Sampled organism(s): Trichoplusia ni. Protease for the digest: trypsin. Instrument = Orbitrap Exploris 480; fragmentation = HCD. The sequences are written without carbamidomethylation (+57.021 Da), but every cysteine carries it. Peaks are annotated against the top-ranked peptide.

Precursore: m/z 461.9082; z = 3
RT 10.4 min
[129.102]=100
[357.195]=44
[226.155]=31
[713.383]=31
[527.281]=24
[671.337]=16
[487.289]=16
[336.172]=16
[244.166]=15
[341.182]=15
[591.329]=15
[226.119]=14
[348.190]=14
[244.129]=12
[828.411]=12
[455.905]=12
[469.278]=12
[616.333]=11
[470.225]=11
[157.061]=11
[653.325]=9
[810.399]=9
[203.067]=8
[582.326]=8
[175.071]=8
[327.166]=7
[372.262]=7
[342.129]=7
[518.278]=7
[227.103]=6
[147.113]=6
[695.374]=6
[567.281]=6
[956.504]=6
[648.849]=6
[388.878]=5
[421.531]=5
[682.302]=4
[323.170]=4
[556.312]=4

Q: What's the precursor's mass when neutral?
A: With 1.00728 as the proton mass, (m/z − 1.00728) × 3 = 1382.703 Da.

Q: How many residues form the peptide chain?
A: 12 residues.

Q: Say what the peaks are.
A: y1 +K 147.11, y2 +P 244.17, y3 +K 372.26, y4 +D 487.29, y5 +E 616.33, y6 +P 713.38, y6++ 357.20, y7 +D 828.41, y8 +K 956.50, y9++ +P 527.28, y10++ +K 591.33, y11++ +D 648.85, b2 +SD 203.07, b5 +KPK 556.31, b6 +D 671.34, b6++ 336.17, y1-H2O 129.10, y2-H2O 226.16, y4-H2O 469.28, y6-H2O 695.37, y6-H2O++ 348.19, y7-H2O 810.40, y9-H2O++ 518.28, y10-H2O++ 582.33, b6-H2O 653.33, b6-H2O++ 327.17, a2 175.07, p-H2O+++ 455.91, internal PE 227.10, internal DK 244.13, internal DKP 341.18, internal DPE 342.13, internal KDPE 470.23, internal PKDPE 567.28, internal PKDPED 682.30

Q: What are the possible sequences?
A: SDKPKDPEDKPK - high, 99%